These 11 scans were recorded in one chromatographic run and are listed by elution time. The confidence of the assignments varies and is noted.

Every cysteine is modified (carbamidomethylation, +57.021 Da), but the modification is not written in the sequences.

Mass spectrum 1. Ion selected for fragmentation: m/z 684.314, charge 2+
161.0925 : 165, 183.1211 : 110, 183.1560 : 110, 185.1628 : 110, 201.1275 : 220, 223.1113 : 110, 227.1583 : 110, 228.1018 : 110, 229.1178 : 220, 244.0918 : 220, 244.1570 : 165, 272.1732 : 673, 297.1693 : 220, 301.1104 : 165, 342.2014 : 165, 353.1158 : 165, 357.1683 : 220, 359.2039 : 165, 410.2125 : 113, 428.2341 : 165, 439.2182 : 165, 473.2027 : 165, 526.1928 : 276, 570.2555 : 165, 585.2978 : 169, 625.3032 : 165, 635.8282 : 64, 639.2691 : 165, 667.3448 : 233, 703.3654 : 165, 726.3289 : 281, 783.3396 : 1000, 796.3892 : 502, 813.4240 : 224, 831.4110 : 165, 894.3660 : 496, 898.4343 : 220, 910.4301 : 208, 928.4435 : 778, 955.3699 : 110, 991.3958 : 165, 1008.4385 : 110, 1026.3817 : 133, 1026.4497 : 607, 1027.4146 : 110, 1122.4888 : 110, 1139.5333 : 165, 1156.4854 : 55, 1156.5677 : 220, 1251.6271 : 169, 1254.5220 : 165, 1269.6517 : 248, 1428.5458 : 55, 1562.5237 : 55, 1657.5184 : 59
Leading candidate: IDIDQGSLS(+79.97)SPR, probability 0.50 / IDIDQGSLSS(+79.97)PR, probability 0.35 / IDIDQGS(+79.97)LSSPR, probability 0.10
The doubt is over which residue is modified.
Peak assignments for the leading candidate: 272.17 (y2), 359.20 (y3), 526.19 (y4), 726.33 (y6), 783.34 (y7), 570.26 (y10++), 1254.52 (y11), 229.12 (b2), 342.20 (b3), 585.30 (b5), 813.42 (y8-H3PO4), 894.37 (y8-NH3), 928.44 (y9-H3PO4), 1122.49 (y10-NH3), 1156.57 (y11-H3PO4), 439.22 (b4-H2O), 991.40 (b9-H2O), 244.09 (DQ internal)

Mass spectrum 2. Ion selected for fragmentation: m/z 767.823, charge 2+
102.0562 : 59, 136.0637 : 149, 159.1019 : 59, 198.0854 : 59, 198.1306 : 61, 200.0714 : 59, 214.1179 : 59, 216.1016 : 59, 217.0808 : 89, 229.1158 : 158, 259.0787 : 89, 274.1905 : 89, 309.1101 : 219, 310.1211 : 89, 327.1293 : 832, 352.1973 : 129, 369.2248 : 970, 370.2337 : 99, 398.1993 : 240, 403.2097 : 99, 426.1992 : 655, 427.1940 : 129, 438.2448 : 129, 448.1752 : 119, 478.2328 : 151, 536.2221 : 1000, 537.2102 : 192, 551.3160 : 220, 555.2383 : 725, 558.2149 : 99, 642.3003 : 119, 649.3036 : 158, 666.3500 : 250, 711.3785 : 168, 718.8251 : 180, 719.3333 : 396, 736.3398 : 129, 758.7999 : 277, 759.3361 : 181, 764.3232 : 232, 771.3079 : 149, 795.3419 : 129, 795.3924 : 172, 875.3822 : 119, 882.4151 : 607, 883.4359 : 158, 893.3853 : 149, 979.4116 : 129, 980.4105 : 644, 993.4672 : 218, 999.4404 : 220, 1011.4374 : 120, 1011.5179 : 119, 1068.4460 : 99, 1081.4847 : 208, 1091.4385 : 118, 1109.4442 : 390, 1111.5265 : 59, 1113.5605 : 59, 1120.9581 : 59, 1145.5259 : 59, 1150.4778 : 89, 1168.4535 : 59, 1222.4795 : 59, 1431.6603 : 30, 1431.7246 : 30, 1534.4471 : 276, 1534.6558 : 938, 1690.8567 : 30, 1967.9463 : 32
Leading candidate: (-17.03)-QSQVESEDIS(+79.97)PPR, probability 0.99
Peak assignments: 369.22 (y3), 536.22 (y4), 649.30 (y5), 764.32 (y6), 893.39 (y7), 980.41 (y8), 1109.44 (y9), 327.13 (b3), 426.20 (b4), 555.24 (b5), 771.31 (b7), 999.44 (b9), 352.20 (y3-NH3), 438.24 (y4-H3PO4), 666.35 (y6-H3PO4), 795.39 (y7-H3PO4), 875.38 (y7-H2O), 398.20 (y7-H3PO4++), 882.42 (y8-H3PO4), 1091.44 (y9-H2O), 1068.45 (b10-H3PO4), 718.83 (parent-H3PO4++), 217.08 (ES internal), 229.12 (VE internal), 102.06 (imm E)

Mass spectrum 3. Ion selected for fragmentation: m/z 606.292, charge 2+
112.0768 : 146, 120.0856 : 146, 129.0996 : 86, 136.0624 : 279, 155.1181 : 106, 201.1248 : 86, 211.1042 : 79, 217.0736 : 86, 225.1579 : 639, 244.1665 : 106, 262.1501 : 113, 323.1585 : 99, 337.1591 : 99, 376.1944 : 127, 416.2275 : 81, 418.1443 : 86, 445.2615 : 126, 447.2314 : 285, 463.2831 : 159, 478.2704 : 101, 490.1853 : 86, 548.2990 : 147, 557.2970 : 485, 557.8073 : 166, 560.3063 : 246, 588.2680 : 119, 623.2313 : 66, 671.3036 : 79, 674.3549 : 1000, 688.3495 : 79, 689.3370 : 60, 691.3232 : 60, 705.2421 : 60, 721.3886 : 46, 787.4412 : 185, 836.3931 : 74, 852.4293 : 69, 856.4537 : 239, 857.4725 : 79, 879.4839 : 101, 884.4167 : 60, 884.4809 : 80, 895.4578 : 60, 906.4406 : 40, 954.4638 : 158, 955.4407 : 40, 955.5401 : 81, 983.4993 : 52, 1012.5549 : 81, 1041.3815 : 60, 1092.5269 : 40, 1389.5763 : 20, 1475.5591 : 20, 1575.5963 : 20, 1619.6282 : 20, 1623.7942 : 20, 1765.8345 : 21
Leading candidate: TGVS(+79.97)LNLANSR, probability 0.99
Peak assignments: 262.15 (y2), 376.19 (y3), 447.23 (y4), 560.31 (y5), 674.35 (y6), 787.44 (y7), 836.39 (b8), 856.45 (y8-H3PO4), 955.54 (y9-H3PO4), 478.27 (y9-H3PO4++), 1012.55 (y10-H3PO4), 1092.53 (y10-H2O), 557.30 (parent-H3PO4++)

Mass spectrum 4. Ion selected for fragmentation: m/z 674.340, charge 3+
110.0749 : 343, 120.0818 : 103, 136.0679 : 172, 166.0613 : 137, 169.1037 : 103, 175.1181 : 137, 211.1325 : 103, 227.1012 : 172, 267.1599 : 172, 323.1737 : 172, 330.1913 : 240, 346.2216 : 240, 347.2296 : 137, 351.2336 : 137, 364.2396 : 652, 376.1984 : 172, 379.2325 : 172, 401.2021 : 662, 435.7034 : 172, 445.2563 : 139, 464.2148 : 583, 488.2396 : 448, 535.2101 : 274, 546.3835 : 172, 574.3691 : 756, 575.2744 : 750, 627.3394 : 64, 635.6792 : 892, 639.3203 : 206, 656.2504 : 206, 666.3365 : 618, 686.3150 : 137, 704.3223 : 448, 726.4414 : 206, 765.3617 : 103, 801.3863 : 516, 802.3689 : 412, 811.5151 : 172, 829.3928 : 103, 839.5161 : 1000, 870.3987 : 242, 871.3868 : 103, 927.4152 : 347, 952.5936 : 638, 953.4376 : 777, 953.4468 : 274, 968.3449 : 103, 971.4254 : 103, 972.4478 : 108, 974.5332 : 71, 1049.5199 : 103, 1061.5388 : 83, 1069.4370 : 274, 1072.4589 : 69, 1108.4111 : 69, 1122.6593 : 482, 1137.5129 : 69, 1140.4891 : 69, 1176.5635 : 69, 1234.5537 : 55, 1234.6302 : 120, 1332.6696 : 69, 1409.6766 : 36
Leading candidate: LIHPIPPAITS(+79.97)PESSPER, probability 0.98
Peak assignments: 175.12 (y1), 488.24 (y4), 575.27 (y5), 704.32 (y6), 801.39 (y7), 1069.44 (y9), 535.21 (y9++), 829.39 (y15++), 364.24 (b3), 574.37 (b5), 839.52 (b8), 952.59 (b9), 686.32 (y6-H2O), 870.40 (y8-H3PO4), 435.70 (y8-H3PO4++), 971.43 (y9-H3PO4), 346.22 (b3-H2O), 1122.66 (b11-H3PO4), 811.52 (a8), 227.10 (PE internal), 379.23 (IPPA internal), 445.26 (HPIP internal)

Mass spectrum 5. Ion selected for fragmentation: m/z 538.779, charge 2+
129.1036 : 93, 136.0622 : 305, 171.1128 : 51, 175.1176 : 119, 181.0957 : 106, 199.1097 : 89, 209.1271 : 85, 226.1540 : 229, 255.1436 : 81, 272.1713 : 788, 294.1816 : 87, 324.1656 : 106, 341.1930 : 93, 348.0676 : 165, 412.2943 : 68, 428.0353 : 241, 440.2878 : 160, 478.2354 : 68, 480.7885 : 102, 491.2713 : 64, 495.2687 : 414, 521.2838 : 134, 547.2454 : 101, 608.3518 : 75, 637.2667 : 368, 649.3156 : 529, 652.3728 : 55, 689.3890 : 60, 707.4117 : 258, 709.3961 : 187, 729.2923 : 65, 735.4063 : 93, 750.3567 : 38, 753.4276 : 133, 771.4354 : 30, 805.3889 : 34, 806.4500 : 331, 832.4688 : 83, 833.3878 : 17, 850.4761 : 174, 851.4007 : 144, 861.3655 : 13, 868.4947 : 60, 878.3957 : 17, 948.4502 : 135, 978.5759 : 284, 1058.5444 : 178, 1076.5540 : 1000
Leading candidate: KPTIPTS(+79.97)PR, probability 0.99
Peak assignments: 175.12 (y1), 272.17 (y2), 637.27 (y5), 750.36 (y6), 851.40 (y7), 948.45 (y8), 226.15 (b2), 440.29 (b4), 805.39 (b7), 255.14 (y2-NH3), 341.19 (y3-H3PO4), 652.37 (y6-H3PO4), 753.43 (y7-H3PO4), 833.39 (y7-H2O), 850.48 (y8-H3PO4), 209.13 (b2-NH3), 707.41 (b7-H3PO4), 412.29 (a4), 1076.55 (parent)

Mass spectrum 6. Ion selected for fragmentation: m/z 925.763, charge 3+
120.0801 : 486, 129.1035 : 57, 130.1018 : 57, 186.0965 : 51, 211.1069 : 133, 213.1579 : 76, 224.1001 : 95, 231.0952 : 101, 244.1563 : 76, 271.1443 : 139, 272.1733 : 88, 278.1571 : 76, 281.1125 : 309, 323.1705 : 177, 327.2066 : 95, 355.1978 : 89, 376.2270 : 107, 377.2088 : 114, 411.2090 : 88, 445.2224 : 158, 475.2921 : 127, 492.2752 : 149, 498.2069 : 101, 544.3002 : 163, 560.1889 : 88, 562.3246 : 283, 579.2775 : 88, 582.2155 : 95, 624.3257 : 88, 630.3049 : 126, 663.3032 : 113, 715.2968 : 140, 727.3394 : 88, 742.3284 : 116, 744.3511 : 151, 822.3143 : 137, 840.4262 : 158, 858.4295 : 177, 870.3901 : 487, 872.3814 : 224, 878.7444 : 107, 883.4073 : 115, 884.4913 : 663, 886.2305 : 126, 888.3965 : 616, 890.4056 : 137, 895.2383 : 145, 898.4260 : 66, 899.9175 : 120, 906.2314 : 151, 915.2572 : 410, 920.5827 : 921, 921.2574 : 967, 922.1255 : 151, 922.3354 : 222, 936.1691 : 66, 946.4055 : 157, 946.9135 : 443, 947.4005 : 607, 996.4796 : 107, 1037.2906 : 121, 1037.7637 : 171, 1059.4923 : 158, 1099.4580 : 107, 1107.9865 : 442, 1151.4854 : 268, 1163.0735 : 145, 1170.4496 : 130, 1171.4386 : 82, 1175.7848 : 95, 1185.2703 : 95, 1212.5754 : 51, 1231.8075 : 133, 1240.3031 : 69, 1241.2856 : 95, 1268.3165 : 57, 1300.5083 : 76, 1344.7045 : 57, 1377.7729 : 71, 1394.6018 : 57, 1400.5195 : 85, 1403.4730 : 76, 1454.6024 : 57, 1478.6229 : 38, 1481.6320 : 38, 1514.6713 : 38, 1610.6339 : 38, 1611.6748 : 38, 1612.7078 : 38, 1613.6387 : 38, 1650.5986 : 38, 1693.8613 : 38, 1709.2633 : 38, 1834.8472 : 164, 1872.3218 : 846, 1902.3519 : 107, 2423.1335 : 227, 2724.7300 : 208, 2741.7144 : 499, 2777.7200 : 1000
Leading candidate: VLYVSPPQPPSPITESNEEEGNS(+79.97)PK, probability 0.75 / VLYVSPPQPPSPITES(+79.97)NEEEGNSPK, probability 0.15
The doubt is over which residue is modified.
Peak assignments for the leading candidate: 1170.45 (y10), 1400.52 (y12), 1610.63 (y14), 946.41 (y17++), 213.16 (b2), 376.23 (b3), 475.29 (b4), 562.32 (b5), 884.49 (b8), 129.10 (y1-H2O), 742.33 (y7-H3PO4), 822.31 (y7-H2O)

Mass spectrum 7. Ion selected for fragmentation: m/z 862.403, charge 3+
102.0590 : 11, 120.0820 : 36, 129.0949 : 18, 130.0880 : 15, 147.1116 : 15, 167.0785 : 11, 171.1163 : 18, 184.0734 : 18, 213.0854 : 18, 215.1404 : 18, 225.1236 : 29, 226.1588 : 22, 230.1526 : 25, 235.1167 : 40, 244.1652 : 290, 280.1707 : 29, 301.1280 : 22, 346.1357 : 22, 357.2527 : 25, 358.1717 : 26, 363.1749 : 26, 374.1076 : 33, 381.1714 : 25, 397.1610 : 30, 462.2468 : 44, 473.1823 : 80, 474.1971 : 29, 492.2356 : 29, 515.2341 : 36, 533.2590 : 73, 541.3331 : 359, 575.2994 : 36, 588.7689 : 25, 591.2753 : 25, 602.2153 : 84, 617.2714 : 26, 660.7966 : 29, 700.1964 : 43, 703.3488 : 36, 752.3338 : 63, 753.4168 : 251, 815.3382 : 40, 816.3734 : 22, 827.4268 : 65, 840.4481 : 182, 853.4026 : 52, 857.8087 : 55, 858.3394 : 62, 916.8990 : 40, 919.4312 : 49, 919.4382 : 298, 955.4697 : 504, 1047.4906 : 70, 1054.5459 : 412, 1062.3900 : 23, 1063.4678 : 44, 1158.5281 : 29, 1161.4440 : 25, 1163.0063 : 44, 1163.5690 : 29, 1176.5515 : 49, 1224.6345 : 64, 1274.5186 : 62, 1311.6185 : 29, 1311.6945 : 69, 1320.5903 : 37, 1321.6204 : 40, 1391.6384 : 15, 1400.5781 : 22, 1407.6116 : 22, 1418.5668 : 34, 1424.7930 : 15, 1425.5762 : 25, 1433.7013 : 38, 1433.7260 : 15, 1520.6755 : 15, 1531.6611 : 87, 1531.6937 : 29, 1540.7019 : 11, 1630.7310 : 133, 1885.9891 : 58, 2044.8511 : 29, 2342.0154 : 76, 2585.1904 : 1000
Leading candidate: S(+79.97)GSCVEPHQVLSGIVDSPDPSLPK, probability 0.60 / SGS(+79.97)CVEPHQVLSGIVDSPDPSLPK, probability 0.40
The doubt is over which residue is modified.
Peak assignments for the leading candidate: 147.11 (y1), 244.17 (y2), 357.25 (y3), 541.33 (y5), 753.42 (y7), 840.45 (y8), 955.47 (y9), 1054.55 (y10), 1224.63 (y12), 1311.69 (y13), 1885.99 (y18), 700.20 (b6), 1062.39 (b9), 1161.44 (b10), 1274.52 (b11), 1418.57 (b13), 1531.66 (b14), 1630.73 (b15), 916.90 (b17++), 2044.85 (b19), 2342.02 (b22), 130.09 (y1-NH3), 374.11 (b4-H3PO4), 473.18 (b5-H3PO4), 602.22 (b6-H3PO4), 1063.47 (b10-H3PO4), 1176.55 (b11-H3PO4), 588.77 (b11-H3PO4++), 1320.59 (b13-H3PO4), 1400.58 (b13-H2O), 660.80 (b13-H3PO4++), 1433.70 (b14-H3PO4), 1163.01 (b22-NH3++), 2585.19 (parent), 213.09 (PD internal), 235.12 (PH internal), 363.17 (PHQ internal), 462.25 (PHQV internal)

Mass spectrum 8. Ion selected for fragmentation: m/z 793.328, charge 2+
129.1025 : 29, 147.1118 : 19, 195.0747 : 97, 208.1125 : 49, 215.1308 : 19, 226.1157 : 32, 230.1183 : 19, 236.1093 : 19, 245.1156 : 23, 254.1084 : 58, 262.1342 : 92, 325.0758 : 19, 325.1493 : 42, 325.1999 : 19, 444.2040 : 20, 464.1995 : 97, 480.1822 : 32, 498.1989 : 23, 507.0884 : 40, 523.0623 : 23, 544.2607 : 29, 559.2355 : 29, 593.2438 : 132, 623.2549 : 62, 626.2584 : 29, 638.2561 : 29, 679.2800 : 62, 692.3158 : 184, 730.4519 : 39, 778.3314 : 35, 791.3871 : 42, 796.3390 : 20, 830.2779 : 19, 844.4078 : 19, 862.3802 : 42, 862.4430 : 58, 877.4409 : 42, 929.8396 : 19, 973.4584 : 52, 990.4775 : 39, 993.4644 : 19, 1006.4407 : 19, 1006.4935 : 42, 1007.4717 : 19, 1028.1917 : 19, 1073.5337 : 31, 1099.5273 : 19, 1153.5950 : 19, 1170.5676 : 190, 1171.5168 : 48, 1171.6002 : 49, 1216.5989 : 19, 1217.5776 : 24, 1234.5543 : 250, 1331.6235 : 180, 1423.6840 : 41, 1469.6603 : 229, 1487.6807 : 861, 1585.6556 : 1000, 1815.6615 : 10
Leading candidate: SS(+79.97)PPM(+15.99)QAVVESDDK, probability 0.60 / S(+79.97)SPPM(+15.99)QAVVESDDK, probability 0.35
The doubt is over which residue is modified.
Peak assignments for the leading candidate: 147.11 (y1), 464.20 (y4), 593.24 (y5), 692.32 (y6), 791.39 (y7), 990.48 (y9), 1234.55 (y11), 1331.62 (y12), 129.10 (y1-H2O), 245.12 (y2-NH3), 844.41 (y8-H2O), 973.46 (y9-NH3), 1170.57 (y11-CH4SO), 498.20 (b5-H3PO4), 626.26 (b6-H3PO4), 1585.66 (parent)

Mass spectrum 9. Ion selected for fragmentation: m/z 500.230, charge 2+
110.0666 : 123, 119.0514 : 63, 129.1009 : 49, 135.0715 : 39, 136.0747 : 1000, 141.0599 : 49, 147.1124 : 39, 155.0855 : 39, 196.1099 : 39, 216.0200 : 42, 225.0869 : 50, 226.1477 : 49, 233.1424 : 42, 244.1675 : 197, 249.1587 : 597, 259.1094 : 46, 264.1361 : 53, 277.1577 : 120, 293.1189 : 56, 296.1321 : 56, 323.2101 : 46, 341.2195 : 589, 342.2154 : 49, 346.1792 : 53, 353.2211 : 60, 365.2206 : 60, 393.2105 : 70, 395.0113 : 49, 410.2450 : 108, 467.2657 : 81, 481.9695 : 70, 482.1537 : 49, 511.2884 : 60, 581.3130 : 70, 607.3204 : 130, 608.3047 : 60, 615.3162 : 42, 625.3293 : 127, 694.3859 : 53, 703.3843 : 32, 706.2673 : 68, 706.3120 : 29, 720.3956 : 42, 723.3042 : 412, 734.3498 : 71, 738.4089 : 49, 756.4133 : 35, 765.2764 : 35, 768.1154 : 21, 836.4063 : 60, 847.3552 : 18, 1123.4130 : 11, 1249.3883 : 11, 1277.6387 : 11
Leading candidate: YLNTS(+79.97)PPK, probability 0.95
Peak assignments: 147.11 (y1), 244.17 (y2), 341.22 (y3), 723.30 (y6), 836.41 (y7), 277.16 (b2), 323.21 (y3-H2O), 410.25 (y4-H3PO4), 511.29 (y5-H3PO4), 296.13 (y5-H2O++), 625.33 (y6-H3PO4), 706.27 (y6-NH3), 738.41 (y7-H3PO4), 249.16 (a2), 136.07 (imm Y)

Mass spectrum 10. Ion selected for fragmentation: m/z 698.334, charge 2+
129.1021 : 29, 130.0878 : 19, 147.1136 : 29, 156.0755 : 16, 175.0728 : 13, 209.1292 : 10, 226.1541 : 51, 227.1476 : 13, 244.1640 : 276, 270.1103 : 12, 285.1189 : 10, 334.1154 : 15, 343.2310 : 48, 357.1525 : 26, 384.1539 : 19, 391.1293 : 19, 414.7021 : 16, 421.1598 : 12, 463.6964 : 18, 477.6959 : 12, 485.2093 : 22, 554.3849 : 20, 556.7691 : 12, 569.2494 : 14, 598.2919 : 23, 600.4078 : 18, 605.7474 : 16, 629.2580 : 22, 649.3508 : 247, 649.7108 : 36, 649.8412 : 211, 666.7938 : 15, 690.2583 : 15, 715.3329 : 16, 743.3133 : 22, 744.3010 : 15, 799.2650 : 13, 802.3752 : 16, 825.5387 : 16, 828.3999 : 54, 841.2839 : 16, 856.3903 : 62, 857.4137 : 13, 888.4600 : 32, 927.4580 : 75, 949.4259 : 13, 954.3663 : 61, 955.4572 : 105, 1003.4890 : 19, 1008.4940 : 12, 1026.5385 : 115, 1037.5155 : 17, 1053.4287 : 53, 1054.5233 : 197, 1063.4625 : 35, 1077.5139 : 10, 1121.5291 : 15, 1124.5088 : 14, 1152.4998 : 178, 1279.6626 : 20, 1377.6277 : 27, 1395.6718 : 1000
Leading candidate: SSNS(+79.97)DRNLVVPK, probability 0.70 / S(+79.97)SNSDRNLVVPK, probability 0.15 / SS(+79.97)NSDRNLVVPK, probability 0.15
The doubt is over which residue is modified.
Peak assignments for the leading candidate: 147.11 (y1), 244.16 (y2), 343.23 (y3), 825.54 (y7), 175.07 (b2), 841.28 (b7), 954.37 (b8), 477.70 (b8++), 1053.43 (b9), 1152.50 (b10), 129.10 (y1-H2O), 130.09 (y1-NH3), 226.15 (y2-H2O), 629.26 (b6-H3PO4), 743.31 (b7-H3PO4), 856.39 (b8-H3PO4), 955.46 (b9-H3PO4), 1054.52 (b10-H3PO4), 1124.51 (a10), 649.35 (parent-H3PO4++)

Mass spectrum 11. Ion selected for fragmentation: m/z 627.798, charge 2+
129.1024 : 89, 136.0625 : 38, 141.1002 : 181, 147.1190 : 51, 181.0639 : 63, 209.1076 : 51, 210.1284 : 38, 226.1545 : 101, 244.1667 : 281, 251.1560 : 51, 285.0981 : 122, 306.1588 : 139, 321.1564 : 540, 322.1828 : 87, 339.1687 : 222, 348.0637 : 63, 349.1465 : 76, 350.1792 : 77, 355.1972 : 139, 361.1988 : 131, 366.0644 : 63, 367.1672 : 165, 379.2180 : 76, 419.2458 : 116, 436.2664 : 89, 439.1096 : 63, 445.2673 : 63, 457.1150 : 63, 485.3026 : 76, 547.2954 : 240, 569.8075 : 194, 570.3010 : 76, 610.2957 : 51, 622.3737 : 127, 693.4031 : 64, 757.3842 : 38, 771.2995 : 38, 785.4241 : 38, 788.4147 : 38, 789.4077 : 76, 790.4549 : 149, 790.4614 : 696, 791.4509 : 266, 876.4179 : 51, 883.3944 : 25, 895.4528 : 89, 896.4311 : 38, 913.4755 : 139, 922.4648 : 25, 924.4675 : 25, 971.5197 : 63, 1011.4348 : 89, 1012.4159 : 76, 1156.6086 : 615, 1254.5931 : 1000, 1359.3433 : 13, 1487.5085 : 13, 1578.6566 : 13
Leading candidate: (-17.03)-QS(+79.97)SVPAHLQPK, probability 0.65 / (-17.03)-QSS(+79.97)VPAHLQPK, probability 0.35
The doubt is over which residue is modified.
Peak assignments for the leading candidate: 244.17 (y2), 485.30 (y4), 622.37 (y5), 693.40 (y6), 790.45 (y7), 445.27 (y8++), 366.06 (b3), 1011.43 (b9), 129.10 (y1-H2O), 226.15 (y2-H2O), 355.20 (y3-NH3), 181.06 (b2-H3PO4), 348.06 (b3-H2O), 367.17 (b4-H3PO4), 1254.59 (parent)

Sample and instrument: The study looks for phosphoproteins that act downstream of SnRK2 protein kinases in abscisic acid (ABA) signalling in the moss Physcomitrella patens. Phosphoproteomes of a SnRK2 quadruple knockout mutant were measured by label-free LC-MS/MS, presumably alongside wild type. Phosphopeptide analysis by LC-MS/MS on a TripleTOF 5600; identification with Mascot and label-free quantification with Skyline. Experimental condition: organism: Physcomitrella patens. The protein sample was treated with trypsin for digestion. Instrument | TripleTOF 5600.